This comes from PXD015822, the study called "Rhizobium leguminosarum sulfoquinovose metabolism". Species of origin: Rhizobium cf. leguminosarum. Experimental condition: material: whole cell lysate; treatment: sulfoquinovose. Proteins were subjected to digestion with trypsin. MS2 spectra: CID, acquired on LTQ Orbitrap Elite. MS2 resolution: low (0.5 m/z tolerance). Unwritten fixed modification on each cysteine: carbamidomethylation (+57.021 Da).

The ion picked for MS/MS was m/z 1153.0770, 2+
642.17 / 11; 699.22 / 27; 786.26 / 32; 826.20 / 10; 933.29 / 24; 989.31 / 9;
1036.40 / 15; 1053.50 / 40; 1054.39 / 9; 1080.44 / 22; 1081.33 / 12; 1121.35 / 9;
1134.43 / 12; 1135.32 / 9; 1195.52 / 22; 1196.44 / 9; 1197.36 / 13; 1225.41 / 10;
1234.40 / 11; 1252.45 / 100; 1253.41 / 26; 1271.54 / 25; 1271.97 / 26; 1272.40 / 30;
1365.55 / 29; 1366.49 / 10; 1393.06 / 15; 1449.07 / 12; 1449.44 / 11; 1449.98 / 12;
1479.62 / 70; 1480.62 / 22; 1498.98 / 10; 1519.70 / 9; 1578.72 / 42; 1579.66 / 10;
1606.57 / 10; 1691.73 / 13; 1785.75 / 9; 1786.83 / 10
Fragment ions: 642.17 -> y6, 699.22 -> y7, 786.26 -> y8, 826.20 -> b8, 933.29 -> y9, 1036.40 -> b10-17, 1053.50 -> b10 or y20^2, 1080.44 -> y10, 1081.33 -> y10 iso1, 1195.52 -> y11, 1196.44 -> y11 iso1, 1225.41 -> b12, 1234.40 -> y12-18, 1252.45 -> y12, 1253.41 -> y12 iso1, 1365.55 -> y13, 1366.49 -> y13 iso1, 1479.62 -> y14, 1480.62 -> y14 iso1, 1519.70 -> b14, 1578.72 -> y15, 1579.66 -> y15 iso1, 1606.57 -> b15, 1691.73 -> y16
Proposed peptide: AQGVEEIVNLGDFFSGPLEAGR
Est. probability: 99%
Monoisotopic mass: 2304.1386 Da; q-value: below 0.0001; Precursor neutral mass: 2304.139 Da